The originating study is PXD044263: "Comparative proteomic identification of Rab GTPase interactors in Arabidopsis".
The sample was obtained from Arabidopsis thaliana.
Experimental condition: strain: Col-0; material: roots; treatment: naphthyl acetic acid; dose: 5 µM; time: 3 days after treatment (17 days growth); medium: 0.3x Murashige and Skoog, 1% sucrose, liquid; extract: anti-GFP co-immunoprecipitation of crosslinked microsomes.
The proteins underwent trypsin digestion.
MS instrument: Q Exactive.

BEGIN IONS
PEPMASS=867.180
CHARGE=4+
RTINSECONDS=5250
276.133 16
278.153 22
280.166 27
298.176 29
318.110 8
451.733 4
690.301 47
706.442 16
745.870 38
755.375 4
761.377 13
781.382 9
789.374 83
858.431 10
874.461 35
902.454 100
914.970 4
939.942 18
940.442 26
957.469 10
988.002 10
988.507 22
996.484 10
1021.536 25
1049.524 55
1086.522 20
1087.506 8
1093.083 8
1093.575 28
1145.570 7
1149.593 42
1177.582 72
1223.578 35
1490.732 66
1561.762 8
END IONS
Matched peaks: 902.45 (b7) | 789.37 (b6) | 1177.58 (b9) | 1490.73 (y13) | 1049.52 (b8) | 690.30 (b5) | 1149.59 (a9) | 745.87 (y13 2+) | 874.46 (a7) | 1223.58 (y10) | 298.18 (internal PSL) | 280.17 (internal PSL-H2O) | 940.44 (y8-NH3) | 278.15 (y2) | 988.51 (b17 2+) | 1086.52 (y9) | 939.94 (y17 2+) | 276.13 (internal FQ) | 761.38 (a6) | 957.47 (y8) | 996.48 (y18 2+) | 781.38 (y14 2+) | 318.11 (internal GME) | 1561.76 (y14) | 451.73 (b7 2+) | 755.38 (y6)
Leading candidate: FRC(cam)PEVLFQPSLIGMEAPGIHETTYNSIMK, probability 0.90
Mods: carbamidomethylation on C3 | Chemical formula: C155H241N39O45S3 | Calculated mass: 3464.6931 Da | Matched intensity: 87% | Bond coverage: 14 of 29 | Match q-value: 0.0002 | Species: Arabidopsis thaliana | Neutral mass: 3464.691 Da | Order taken from the database: F1-E5, P10-L12, G14-E16, P18-I20, Y25-I28, M29-K30